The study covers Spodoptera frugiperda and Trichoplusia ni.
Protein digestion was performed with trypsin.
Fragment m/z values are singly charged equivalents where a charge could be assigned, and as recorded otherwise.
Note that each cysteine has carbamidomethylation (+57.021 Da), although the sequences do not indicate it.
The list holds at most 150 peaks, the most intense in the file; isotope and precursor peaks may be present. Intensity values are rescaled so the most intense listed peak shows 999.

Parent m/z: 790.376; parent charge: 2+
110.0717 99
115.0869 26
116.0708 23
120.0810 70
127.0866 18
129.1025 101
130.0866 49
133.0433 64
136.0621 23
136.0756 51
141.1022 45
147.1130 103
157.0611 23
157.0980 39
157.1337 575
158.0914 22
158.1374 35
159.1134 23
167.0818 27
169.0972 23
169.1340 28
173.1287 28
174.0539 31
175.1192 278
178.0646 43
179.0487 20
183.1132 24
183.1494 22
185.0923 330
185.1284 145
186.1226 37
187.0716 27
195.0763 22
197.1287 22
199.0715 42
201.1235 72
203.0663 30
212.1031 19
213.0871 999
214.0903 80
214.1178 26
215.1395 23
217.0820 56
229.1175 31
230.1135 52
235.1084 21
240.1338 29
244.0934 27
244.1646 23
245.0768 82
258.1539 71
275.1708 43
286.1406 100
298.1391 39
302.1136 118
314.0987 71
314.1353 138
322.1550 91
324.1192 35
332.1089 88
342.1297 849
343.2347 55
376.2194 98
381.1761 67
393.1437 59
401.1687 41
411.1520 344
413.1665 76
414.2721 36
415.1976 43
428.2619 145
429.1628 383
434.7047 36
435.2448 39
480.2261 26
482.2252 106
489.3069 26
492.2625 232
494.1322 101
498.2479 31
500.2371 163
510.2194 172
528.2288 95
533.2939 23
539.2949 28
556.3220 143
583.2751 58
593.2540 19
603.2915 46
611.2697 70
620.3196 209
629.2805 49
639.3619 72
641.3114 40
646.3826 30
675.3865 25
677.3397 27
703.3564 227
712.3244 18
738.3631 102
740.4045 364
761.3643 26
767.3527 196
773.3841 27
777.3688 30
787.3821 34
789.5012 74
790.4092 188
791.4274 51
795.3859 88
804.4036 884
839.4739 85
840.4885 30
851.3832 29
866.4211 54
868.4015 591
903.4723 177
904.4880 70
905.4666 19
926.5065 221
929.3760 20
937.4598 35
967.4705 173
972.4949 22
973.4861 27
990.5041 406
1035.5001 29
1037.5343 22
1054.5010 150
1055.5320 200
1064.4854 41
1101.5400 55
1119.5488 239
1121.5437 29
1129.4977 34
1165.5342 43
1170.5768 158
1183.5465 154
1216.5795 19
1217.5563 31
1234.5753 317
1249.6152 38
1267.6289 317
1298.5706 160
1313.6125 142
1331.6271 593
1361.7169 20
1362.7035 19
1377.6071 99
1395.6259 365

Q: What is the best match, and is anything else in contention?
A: ALPDESVTM[+15.9949]QGLM[+15.9949]R
Reliability: 0.99
Lower-ranked matches: nothing close

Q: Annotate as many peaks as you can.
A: 175.1192: y1, 322.1550: y2, 492.2625: y4, 620.3196: y5, 767.3527: y6, 868.4015: y7, 434.7047: y7++, 967.4705: y8, 1054.5010: y9, 1183.5465: y10, 1298.5706: y11, 1395.6259: y12, 185.1284: b2, 158.0914: y1-NH3, 258.1539: y2-CH4SO, 428.2619: y4-CH4SO, 556.3220: y5-CH4SO, 603.2915: y5-NH3, 703.3564: y6-CH4SO, 804.4036: y7-CH4SO, 851.3832: y7-NH3, 903.4723: y8-CH4SO, 990.5041: y9-CH4SO, 1119.5488: y10-CH4SO, 1165.5342: y10-H2O, 583.2751: y10-H2O++, 1234.5753: y11-CH4SO, 1331.6271: y12-CH4SO, 1377.6071: y12-H2O, 795.3859: b8-H2O, 157.1337: a2, 314.0987: int. DES-H2O, 324.1192: int. PDE-H2O, 332.1089: int. DES, 342.1297: int. PDE, 429.1628: int. PDES, 528.2288: int. PDESV, 629.2805: int. PDESVT, 158.1374: a2 isotope

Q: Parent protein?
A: SFRICE_009718 (SFRICE_009718, A0A2H1VLI5, Spodoptera frugiperda), residues 1856 to 1869 (shared; other genes: 1).

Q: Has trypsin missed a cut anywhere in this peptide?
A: Zero missed sites.

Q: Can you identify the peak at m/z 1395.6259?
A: m/z 1395.6259 is y12: the last 12 residues (PDESVTMQGLMR), charge 1+.